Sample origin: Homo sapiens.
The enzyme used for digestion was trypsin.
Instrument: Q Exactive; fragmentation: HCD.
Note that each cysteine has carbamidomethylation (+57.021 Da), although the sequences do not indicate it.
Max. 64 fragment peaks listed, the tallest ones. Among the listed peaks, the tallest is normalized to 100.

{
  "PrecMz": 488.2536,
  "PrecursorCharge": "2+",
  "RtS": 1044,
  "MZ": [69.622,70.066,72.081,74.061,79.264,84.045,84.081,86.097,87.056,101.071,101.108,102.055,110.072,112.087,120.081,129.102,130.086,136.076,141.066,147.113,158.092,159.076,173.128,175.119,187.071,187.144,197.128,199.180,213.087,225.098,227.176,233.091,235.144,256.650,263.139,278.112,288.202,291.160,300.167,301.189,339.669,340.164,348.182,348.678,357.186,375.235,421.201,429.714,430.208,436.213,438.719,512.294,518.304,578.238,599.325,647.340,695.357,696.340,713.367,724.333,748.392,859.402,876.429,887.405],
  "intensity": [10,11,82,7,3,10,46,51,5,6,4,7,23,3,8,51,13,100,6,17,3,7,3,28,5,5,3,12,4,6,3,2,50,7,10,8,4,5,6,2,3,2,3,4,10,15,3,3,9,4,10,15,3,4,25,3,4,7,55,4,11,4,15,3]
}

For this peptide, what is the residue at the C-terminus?
R, arginine.

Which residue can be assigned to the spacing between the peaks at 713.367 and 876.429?
A difference of 163.062 is observed; it matches tyrosine (Y), residue mass 163.063.

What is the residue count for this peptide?
It contains 8 residues.

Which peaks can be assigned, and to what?
y1 +R: 175.119
y2 +L: 288.202
y3 +S: 375.235
y4 +H: 512.294
y4++: 256.650
y5 +S: 599.325
y5++: 300.167
y6 +N: 713.367
y6++: 357.186
y7 +Y: 876.429
y7++: 438.719
b2 +VY: 263.139
y1-NH3: 158.092
y5-H2O++: 291.160
y6-H2O: 695.357
y6-NH3: 696.340
y6-H2O++: 348.182
y6-NH3++: 348.678
y7-NH3: 859.402
y7-H2O++: 429.714
y7-NH3++: 430.208
a2: 235.144
internal SH: 225.098
internal YN: 278.112
imm V: 72.081
imm L/I: 86.097
imm N: 87.056
imm H: 110.072
imm R-NH3: 112.087
imm Y: 136.076

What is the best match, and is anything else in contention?
1. VYNSHSLR: firm, 99%

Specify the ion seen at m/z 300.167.
The peak at m/z 300.167 is y5++: the last 5 residues (SHSLR), charge 2+.

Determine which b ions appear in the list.
b2.